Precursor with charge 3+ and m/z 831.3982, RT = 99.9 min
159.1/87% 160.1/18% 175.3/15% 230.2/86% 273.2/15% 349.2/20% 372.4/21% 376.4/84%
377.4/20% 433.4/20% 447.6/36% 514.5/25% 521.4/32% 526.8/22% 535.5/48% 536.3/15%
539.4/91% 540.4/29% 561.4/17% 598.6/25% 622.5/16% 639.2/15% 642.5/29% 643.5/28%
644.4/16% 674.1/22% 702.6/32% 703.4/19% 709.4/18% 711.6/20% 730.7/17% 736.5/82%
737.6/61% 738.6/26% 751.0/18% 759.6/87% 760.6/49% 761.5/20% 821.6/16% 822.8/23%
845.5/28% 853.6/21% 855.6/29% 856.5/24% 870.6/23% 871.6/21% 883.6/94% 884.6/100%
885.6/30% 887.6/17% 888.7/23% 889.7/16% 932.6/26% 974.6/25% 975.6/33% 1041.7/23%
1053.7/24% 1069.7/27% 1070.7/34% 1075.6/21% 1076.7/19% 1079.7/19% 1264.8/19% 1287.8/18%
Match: [TMT6plex]-AAYSNFWC[Carbamidomethyl]GMTSQGYYK[TMT6plex] 99%
Mods: a TMT 6/10/11-plex tag on the N-terminus, carbamidomethylation on C8 and a TMT 6/10/11-plex tag on K17; Molecular formula: C108[13C]8H164N24[15N]2O31S2; Calculated monoisotopic mass: 2491.1706 Da; Cleavages seen: 13 of 16; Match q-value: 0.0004; Protein's organism: Homo sapiens; Precursor neutral mass: 2491.173 Da
Fragment annotation: 159.1 = Imm-W, 372.4 = b2, 376.4 = y1, 377.4 = y1 isotope, 521.4 = y2-18, 535.5 = b3, 536.3 = b3 isotope, 539.4 = y2, 540.4 = y2 isotope, 622.5 = b4, 702.6 = y3, 709.4 = b10(2+), 736.5 = b5, 751.0 = b11-18(2+), 759.6 = y4, 760.6 = y4 isotope, 855.6 = a6, 883.6 = b6, 887.6 = y5, 974.6 = y6, 1041.7 = a7, 1069.7 = b7, 1075.6 = y7

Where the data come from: The sample was prepared from Homo sapiens. Proteins were digested with trypsin. Mass spectrometer Orbitrap Fusion, fragmentation HCD. Fragments were measured at unit resolution, so match them within 0.5 m/z.